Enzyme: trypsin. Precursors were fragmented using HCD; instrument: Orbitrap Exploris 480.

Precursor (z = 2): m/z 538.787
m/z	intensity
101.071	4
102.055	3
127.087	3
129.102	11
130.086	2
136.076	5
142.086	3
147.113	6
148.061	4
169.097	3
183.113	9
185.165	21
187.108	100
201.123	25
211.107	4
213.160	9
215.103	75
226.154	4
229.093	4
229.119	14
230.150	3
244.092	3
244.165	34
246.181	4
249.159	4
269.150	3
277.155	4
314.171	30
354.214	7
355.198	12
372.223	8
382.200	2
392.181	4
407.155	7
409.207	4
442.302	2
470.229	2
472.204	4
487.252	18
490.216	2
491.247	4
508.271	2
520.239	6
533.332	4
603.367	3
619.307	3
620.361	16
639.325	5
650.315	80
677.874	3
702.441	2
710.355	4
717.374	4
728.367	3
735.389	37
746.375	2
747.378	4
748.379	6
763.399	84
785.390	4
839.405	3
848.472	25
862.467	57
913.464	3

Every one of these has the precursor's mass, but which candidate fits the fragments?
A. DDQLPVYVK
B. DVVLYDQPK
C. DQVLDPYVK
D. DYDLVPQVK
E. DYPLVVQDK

Pick B, DVVLYDQPK.

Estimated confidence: 0.99
Marked peaks:
147.113,y1
244.165,y2
372.223,y3
487.252,y4
650.315,y5
763.399,y6
382.200,y6(2+)
862.467,y7
215.103,b2
314.171,b3
129.102,y1-H2O
130.086,y1-NH3
226.154,y2-H2O
354.214,y3-H2O
355.198,y3-NH3
470.229,y4-NH3
746.375,y6-NH3
187.108,a2
185.165,int VL-CO
213.160,int VL
244.092,int DQ
249.159,int LY-CO
277.155,int LY
392.181,int LYD
407.155,int YDQ
491.247,int VLYD
520.239,int LYDQ
101.071,imm Q
136.076,imm Y